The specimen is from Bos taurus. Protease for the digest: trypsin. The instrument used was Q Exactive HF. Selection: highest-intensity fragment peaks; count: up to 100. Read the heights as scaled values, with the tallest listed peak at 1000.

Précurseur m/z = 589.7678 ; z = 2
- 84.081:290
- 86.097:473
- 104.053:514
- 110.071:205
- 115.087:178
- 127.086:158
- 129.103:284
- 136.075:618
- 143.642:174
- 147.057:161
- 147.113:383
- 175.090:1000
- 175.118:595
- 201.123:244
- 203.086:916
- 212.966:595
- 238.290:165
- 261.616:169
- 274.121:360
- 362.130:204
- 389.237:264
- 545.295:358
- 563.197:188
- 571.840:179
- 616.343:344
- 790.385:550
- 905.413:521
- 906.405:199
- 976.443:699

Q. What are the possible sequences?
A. MAADC[+71.0371]AQELR
Estimated probability: 99%

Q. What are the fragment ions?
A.
immonium L/I: 86.097
immonium M: 104.053
a2+: 175.090
y1+: 175.118
b2+: 203.086
b3+: 274.121
y4+: 545.295
b5+: 563.197
y5+: 616.343
y6+: 790.385
y7+: 905.413
y8+: 976.443

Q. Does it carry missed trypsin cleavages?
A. None.